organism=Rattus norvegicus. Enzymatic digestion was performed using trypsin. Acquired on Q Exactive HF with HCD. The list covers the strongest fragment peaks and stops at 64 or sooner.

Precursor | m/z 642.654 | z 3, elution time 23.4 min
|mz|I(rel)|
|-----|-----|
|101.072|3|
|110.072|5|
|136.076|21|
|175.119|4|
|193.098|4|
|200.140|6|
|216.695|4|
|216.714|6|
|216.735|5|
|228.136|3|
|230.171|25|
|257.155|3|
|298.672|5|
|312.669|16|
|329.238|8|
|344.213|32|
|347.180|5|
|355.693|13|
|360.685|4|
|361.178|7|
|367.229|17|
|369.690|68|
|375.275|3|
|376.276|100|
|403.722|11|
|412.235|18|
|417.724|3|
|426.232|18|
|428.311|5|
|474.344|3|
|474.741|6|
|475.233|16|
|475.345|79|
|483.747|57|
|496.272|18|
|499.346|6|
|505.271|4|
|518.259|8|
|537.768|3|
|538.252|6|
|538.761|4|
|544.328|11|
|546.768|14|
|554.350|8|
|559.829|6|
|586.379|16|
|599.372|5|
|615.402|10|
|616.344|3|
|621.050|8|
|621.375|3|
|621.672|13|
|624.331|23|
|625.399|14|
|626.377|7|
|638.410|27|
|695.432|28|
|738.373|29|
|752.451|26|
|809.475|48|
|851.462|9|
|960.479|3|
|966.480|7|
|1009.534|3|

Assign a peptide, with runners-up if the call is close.
  (tmt)-HEQNIDC(triox)GGGYVK(tmt), 90%

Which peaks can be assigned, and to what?
y1 +K(tmt): 376.276
y2 +V: 475.345
y3 +Y: 638.410
y4 +G: 695.432
y5 +G: 752.451
y6 +G: 809.475
y8²⁺ +DC(triox): 538.252
b1 +(tmt)-H: 367.229
b2 +E: 496.272
b3 +Q: 624.331
b3²⁺: 312.669
b4 +N: 738.373
b4²⁺: 369.690
b5 +I: 851.462
b5²⁺: 426.232
b6 +D: 966.480
b6²⁺: 483.747
b4-H2O²⁺: 360.685
b4-NH3²⁺: 361.178
b5-NH3²⁺: 417.724
b6-H2O²⁺: 474.741
b6-NH3²⁺: 475.233
internal-NI-CO: 200.140
internal-NI: 228.136
imm(Q): 101.072
imm(H): 110.072
imm(Y): 136.076
whole tag: 230.171

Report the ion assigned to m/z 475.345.
The peak at m/z 475.345 belongs to y2, i.e. the last 2 residues (VK), charge 1+.

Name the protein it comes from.
Calreticulin (Calr, P18418), residues 99 to 111.